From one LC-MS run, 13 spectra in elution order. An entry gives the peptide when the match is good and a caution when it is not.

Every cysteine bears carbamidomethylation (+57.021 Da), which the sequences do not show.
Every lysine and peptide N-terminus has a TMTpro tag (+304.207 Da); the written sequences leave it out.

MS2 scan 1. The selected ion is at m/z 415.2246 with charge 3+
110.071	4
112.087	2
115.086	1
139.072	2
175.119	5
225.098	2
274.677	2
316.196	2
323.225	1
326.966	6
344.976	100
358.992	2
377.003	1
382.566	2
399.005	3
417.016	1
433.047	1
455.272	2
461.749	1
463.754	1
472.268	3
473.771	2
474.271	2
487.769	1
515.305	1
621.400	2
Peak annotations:
175.12: y1
515.31: y4
274.68: b2++
316.20: b3-H3PO4++
382.57: parent-H3PO4+++
112.09: imm R-NH3
Peptide: SRT[+79.9663]PSRR, medium; S[+79.9663]RTPSRR, very low
These differ only in where the modification sits.
Source protein: Protein SON (Son, Q9QX47)
Neutral mass: 1242.652 Da

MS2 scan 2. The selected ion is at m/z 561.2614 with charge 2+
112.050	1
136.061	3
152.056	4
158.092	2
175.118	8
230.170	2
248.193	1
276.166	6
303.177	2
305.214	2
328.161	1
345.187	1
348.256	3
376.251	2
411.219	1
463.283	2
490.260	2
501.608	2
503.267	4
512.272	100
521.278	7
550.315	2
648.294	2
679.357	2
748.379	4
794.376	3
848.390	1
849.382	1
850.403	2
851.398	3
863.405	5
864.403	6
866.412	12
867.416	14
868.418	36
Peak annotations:
175.12: y1
276.17: y2
376.25: b1
463.28: b2
550.32: b3
679.36: b4
158.09: y1-NH3
345.19: y3-H3PO4
648.29: y6-H3PO4
748.38: b5-H3PO4
348.26: a1
512.27: parent-H3PO4++
305.21: tag ion
Peptide: ASSES[+79.9663]TR, high
PTMs: phosphorylation on S5
Intensity explained: 54%
Source protein: Transducin beta-like protein 2 (Tbl2, Q9R099)
Location: 414-420
Neutral mass: 1120.508 Da

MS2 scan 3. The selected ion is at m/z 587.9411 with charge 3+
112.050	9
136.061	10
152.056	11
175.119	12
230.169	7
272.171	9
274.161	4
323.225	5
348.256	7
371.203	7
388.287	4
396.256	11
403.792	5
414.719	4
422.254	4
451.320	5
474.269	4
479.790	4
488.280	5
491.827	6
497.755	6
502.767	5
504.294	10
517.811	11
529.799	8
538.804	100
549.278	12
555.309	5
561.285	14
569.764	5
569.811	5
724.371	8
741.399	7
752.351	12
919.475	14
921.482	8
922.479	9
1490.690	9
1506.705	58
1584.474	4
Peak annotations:
175.12: y1
272.17: y2
741.40: y6
371.20: y6++
414.72: y7++
724.37: y6-NH3
488.28: b2-H3PO4
Peptide: NS[+79.9663]SSSSSPSERPR, low; NSSS[+79.9663]SSSPSERPR, very low; NSSSSS[+79.9663]SPSERPR, very low; NSSSS[+79.9663]SSPSERPR, very low
These differ only in where the modification sits.
Neutral mass: 1760.801 Da

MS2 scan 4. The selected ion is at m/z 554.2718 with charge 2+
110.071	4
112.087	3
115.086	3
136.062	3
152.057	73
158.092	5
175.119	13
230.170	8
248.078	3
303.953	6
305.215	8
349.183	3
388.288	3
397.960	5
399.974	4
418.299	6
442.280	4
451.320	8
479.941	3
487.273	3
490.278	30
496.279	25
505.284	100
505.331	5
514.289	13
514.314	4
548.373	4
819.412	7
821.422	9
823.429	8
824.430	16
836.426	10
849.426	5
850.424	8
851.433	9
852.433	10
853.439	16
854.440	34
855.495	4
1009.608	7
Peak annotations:
175.12: y1
349.18: y3
418.30: b1
505.33: b2
158.09: y1-NH3
505.28: parent-H3PO4++
112.09: imm R-NH3
305.22: tag ion
Peptide: LSS[+79.9663]SSSR, low; LSSS[+79.9663]SSR, low
These differ only in where the modification sits.
Neutral mass: 1106.529 Da

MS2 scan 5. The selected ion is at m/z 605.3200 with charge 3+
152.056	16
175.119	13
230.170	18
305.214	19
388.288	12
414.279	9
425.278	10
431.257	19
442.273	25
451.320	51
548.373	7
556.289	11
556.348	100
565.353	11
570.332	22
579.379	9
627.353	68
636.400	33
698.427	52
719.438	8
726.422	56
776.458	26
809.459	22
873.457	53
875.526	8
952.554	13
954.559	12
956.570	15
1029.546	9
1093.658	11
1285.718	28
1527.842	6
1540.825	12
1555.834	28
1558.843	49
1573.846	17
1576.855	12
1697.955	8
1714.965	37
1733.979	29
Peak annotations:
175.12: y1
425.28: y4++
1285.72: y8
719.44: y3-NH3
431.26: b2-H3PO4
305.21: tag ion
Peptide: GS[+79.9663]PHSDLKER, fairly high
PTMs: phosphorylation on S2
Intensity explained: 10%
Source protein: Nuclear receptor corepressor 1 (Ncor1, Q60974)
Location: 1291-1300
Neutral mass: 1812.938 Da

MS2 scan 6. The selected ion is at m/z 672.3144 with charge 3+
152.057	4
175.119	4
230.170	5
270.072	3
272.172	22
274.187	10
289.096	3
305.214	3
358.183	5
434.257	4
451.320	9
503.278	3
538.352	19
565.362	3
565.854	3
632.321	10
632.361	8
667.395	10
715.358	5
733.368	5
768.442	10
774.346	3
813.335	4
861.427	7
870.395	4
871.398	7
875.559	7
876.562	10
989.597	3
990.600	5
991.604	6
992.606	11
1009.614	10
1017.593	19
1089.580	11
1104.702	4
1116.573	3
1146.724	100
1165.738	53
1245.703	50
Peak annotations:
451.32: y1
538.35: y2
667.40: y3
768.44: y4
434.26: b1
503.28: b2-H3PO4
632.32: b3-H3PO4
733.37: b4-H3PO4
813.34: b4-H2O
861.43: b5-H3PO4
305.21: tag ion
Peptide: ES[+79.9663]ETQCQTESK, fairly high
PTMs: phosphorylation on S2
Intensity explained: 18%
Source protein: Eukaryotic translation initiation factor 2-alpha kinase 3 (Eif2ak3, Q9Z2B5)
Location: 550-560
Neutral mass: 2013.921 Da

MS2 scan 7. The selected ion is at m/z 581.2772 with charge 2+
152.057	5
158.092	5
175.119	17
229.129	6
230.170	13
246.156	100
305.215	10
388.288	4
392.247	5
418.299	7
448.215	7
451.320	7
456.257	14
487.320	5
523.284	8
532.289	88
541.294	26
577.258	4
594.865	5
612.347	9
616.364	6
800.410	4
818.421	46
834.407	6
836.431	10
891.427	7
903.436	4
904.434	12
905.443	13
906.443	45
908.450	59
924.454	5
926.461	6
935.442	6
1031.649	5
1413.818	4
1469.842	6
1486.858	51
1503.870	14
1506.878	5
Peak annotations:
175.12: y1
246.16: y2
448.22: y4
577.26: y5
418.30: b1
158.09: y1-NH3
229.13: y2-NH3
487.32: b2-H3PO4
616.36: b3-H3PO4
818.42: b5-H3PO4
532.29: parent-H3PO4++
305.22: tag ion
Peptide: LS[+79.9663]ESDAR, high
PTMs: phosphorylation on S2
Intensity explained: 46%
Source protein: Pleckstrin homology domain-containing family H member 2 (Plekhh2, Q8C115)
Location: 635-641
Neutral mass: 1160.540 Da

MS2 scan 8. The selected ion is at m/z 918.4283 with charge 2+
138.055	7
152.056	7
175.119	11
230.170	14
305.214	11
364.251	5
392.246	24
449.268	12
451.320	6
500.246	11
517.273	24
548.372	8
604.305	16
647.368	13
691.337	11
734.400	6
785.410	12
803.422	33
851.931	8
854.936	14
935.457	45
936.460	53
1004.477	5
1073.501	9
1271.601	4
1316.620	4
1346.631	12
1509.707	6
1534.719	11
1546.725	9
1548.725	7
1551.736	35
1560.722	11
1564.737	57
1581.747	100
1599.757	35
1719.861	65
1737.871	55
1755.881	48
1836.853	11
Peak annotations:
175.12: y1
517.27: y5
604.31: y6
691.34: y7
935.46: y9
392.25: b1
449.27: b2
647.37: b4
734.40: b5
500.25: y5-NH3
1004.48: y10-H3PO4
1346.63: y14-H3PO4
803.42: b6-H3PO4
364.25: a1
305.21: tag ion
936.46: y9 M+1
Peptide: SGPTSS[+79.9663]PFSSPASSR, high
PTMs: phosphorylation on S6
Intensity explained: 35%
Neutral mass: 1834.842 Da

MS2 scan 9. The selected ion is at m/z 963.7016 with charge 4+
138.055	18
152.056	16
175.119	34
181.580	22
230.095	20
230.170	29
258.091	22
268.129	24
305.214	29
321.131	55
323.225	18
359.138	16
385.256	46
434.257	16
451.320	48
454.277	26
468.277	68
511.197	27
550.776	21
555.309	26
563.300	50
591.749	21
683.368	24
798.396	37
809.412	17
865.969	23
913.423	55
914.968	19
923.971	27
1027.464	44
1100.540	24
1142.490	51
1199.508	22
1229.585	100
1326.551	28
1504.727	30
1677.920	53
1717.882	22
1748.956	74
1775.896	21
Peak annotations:
175.12: y1
385.26: y3
1775.90: y13
923.97: y14++
468.28: b1
555.31: b2
683.37: b3
798.40: b4
913.42: b5
1027.46: b6
1142.49: b7
1199.51: b8
454.28: y4-H3PO4
1677.92: y13-H3PO4
1748.96: y14-H3PO4
914.97: y14-H2O++
305.21: tag ion
Peptide: YSQDDNDGGSSSSGASSVAGSQGTVFKDS[+79.9663]PLR, fairly high
PTMs: phosphorylation on S29
Intensity explained: 50%
Neutral mass: 3850.777 Da

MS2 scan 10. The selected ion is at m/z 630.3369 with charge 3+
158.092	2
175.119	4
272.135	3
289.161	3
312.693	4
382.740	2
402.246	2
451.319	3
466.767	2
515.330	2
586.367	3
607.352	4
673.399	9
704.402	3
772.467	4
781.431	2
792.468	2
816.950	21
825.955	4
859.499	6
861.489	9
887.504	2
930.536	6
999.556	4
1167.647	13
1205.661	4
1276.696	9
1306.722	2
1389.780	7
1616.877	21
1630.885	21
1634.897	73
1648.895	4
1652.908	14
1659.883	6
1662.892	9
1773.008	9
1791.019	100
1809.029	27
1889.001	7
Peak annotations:
175.12: y1
289.16: y3
402.25: y4
515.33: y5
586.37: y6
673.40: y7
772.47: y8
859.50: y9
930.54: y10
312.69: b2++
792.47: b4
158.09: y1-NH3
272.14: y3-NH3
999.56: y11-H3PO4
1167.65: y13-H3PO4
607.35: b2-NH3
704.40: b3-NH3
861.49: b5-H3PO4
466.77: b6-H3PO4++
1205.66: b9-H3PO4
1276.70: b10-H3PO4
1389.78: b11-H3PO4
1889.00: parent
Peptide: YRPAS[+79.9663]ASVSALIGGR, high
PTMs: phosphorylation on S5
Intensity explained: 26%
Source protein: Crk protein (Crk, Q8JZR2)
Location: 190-204
Neutral mass: 1887.989 Da

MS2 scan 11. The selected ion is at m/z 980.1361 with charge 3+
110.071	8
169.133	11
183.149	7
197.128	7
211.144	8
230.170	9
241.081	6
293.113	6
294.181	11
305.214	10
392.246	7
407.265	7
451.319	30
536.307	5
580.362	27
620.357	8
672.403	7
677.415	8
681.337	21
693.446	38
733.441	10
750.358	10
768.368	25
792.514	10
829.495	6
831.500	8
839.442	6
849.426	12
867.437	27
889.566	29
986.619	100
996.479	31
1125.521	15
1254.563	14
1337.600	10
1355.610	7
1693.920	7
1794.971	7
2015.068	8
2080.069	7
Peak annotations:
451.32: y1
580.36: y2
693.45: y3
792.51: y4
889.57: y5
986.62: y6
392.25: b1
681.34: b4
768.37: b5
867.44: b6
996.48: b7
1125.52: b8
1254.56: b9
1355.61: b10
750.36: b5-H2O
849.43: b6-H2O
1337.60: b10-H2O
839.44: a6
169.13: int. PV-CO
197.13: int. PV
294.18: int. PPV
407.27: int. PPVL
536.31: int. PPVLE
305.21: tag ion
Peptide: SSSDSVEEETVDS[+79.9663]DTPPVLEK, low; SSSDSVEEETVDSDT[+79.9663]PPVLEK, low
These differ only in where the modification sits.
Source protein: MKIAA3013 protein (Scaf11, Q6ZPE9)
Location: 425-445
Neutral mass: 2937.386 Da

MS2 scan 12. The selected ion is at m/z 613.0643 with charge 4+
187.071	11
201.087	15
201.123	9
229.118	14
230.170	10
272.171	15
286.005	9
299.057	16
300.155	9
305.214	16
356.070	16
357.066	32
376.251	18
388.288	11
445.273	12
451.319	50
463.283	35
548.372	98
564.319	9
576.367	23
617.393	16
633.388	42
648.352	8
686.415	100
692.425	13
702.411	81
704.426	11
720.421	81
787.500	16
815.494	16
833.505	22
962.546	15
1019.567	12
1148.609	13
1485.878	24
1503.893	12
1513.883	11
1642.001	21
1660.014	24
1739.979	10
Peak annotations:
451.32: y1
548.37: y2
376.25: b1
463.28: b2
576.37: b3
633.39: b4
720.42: b5
833.51: b6
962.55: b7
1019.57: b8
1148.61: b9
617.39: y3-H3PO4
704.43: y4-H3PO4
445.27: b2-H2O
702.41: b5-H2O
815.49: b6-H2O
692.43: a5
187.07: int. EG
201.09: int. EA
201.12: int. SL
229.12: int. EV
300.16: int. LEG
305.21: tag ion
Peptide: ASLGSLEGEVEAEASS[+79.9663]PK, fairly high
PTMs: phosphorylation on S16
Intensity explained: 65%
Source protein: AHNAK nucleoprotein (Ahnak, E9Q616)
Location: 5521-5538
Neutral mass: 2448.228 Da

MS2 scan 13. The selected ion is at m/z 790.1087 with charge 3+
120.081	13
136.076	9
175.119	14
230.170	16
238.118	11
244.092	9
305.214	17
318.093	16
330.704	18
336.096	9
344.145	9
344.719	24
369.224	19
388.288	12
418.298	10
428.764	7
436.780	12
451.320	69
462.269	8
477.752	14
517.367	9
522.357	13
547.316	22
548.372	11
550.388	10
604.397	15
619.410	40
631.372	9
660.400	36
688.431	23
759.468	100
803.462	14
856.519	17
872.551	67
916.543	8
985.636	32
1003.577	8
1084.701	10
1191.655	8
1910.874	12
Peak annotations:
451.32: y1
522.36: y2
619.41: y3
477.75: y6++
547.32: b2
660.40: b3
759.47: b4
872.55: b5
985.64: b6
1084.70: b7
688.43: y4-H3PO4
344.72: y4-H3PO4++
856.52: y6-H3PO4
428.76: y6-H3PO4++
244.09: int. NE
336.10: int. PAS[+79.9663]
305.21: tag ion
Peptide: NQLVLIVNESPAS[+79.9663]PAK, high
PTMs: phosphorylation on S13
Intensity explained: 65%
Neutral mass: 2367.304 Da

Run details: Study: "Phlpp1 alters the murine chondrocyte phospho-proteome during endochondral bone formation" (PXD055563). organism=Mus musculus. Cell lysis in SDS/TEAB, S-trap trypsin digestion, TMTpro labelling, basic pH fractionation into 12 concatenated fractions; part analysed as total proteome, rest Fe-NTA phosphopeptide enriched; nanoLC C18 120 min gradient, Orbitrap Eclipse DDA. Conditions of this sample: material: chondrocytes; extract: phosphopeptide enriched (Fe-NTA); fraction: 05. The digestion used trypsin.